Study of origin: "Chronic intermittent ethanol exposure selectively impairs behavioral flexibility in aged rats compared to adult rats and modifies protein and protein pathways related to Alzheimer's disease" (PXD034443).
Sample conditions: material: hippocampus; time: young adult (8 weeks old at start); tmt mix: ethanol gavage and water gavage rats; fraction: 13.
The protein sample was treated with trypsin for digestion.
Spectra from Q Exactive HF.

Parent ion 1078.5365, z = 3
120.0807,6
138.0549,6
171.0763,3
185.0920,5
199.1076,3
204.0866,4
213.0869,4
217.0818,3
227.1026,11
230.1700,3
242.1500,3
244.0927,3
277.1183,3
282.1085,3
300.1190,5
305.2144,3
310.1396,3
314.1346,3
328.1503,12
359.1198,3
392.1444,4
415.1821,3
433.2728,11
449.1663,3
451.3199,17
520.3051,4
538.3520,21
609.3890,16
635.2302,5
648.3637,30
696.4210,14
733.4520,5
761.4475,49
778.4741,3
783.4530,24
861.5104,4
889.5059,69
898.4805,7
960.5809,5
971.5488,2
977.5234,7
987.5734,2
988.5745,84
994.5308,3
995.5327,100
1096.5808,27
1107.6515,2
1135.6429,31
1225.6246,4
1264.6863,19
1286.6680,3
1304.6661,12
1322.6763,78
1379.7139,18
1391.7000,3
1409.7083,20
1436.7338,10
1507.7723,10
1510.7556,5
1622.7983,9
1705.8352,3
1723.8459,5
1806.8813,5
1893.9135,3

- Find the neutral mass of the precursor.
  3232.588 Da, the result of (m/z minus 1.00728) times 3.

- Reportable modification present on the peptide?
  Yes, record a TMTpro tag on the N-terminus and a TMTpro tag on K25.

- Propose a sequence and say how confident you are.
  (tmtpro)-QSQIQVFEDGADTTSPETPDSSASK(tmtpro), probability 0.99

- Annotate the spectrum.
  m/z 995.53: y7
m/z 988.57: b6
m/z 1322.68: y10
m/z 889.51: b5
m/z 761.45: b4
m/z 1135.64: b7
m/z 648.36: b3
m/z 1096.58: y8
m/z 783.45: y5
m/z 538.35: y2
m/z 1409.71: y11
m/z 1264.69: b8
m/z 1379.71: b9
m/z 451.32: y1
m/z 609.39: y3
m/z 696.42: y4
m/z 328.15: int. PET
m/z 1304.67: y10-H2O
m/z 433.27: b1
m/z 227.10: int. PE
m/z 1436.73: b10
m/z 1507.77: b11
m/z 1622.80: b12
m/z 977.52: y7-H2O
m/z 898.48: y6
m/z 120.08: F immonium
m/z 1723.85: b13
m/z 185.09: int. SP
m/z 1510.76: y12
m/z 960.58: a6
m/z 300.12: int. PDS
m/z 733.45: a4
m/z 1806.88: b14-H2O
m/z 520.31: b2
m/z 1225.62: y9
m/z 861.51: a5
m/z 213.09: int. PD
m/z 392.14: int. FED
m/z 277.12: int. FE
m/z 415.18: int. TSPE
m/z 449.17: int. FEDG
m/z 314.13: int. SPE
m/z 1391.70: y11-H2O
m/z 199.11: int. TP
m/z 282.11: int. PDS-H2O
m/z 217.08: int. DT
m/z 1893.91: b15-H2O
m/z 1705.84: b13-H2O
m/z 305.21: whole tag
m/z 359.12: int. DGAD
m/z 244.09: int. DGA
m/z 310.14: int. PET-H2O
m/z 242.15: int. QI
m/z 971.55: b6-NH3
m/z 1107.65: a7